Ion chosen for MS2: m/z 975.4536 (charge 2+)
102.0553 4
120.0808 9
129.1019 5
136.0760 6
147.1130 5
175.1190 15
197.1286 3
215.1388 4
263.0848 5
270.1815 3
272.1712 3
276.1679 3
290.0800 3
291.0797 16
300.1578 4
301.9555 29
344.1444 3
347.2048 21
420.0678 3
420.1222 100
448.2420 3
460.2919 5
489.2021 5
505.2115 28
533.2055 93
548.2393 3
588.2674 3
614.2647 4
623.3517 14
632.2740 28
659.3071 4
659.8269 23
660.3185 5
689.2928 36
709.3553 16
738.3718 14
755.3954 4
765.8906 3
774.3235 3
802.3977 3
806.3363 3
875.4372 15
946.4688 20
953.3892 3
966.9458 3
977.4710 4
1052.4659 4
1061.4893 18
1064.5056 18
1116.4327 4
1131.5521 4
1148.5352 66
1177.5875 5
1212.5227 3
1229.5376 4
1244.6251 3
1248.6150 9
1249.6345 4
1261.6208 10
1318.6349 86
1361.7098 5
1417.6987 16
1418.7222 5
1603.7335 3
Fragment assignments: 175.1190 is y1; 276.1679 is y2; 347.2048 is y3; 460.2919 is y4; 623.3517 is y5; 738.3718 is y6; 875.4372 is y7; 946.4688 is y8; 1061.4893 is y9; 1148.5352 is y10; 1261.6208 is y11; 1318.6349 is y12; 659.8269 is y12++; 1417.6987 is y13; 709.3553 is y13++; 765.8906 is y14++; 291.0797 is b2; 420.1222 is b3; 533.2055 is b4; 632.2740 is b5; 689.2928 is b6; 1212.5227 is b11; 1603.7335 is b14; 614.2647 is b5-H2O; 263.0848 is a2; 505.2115 is a4; 966.9458 is precursor-NH3++; 270.1815 is internal-LVG; 102.0553 is immonium E; 120.0808 is immonium F; 136.0760 is immonium Y
Likeliest peptide: C[+39.9949]FELVGISDAHDYLATR 35% / C[+39.9949]FELVGISDAHDYIATR 35% / anything else 30%
Precursor neutral mass: 1948.893 Da

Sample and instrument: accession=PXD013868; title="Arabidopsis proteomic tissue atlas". Species sampled: Arabidopsis thaliana. Conditions of this sample: strain: Columbia-0; genotype: wild type. Proteolysis: trypsin. Data were collected with HCD fragmentation on Q Exactive HF.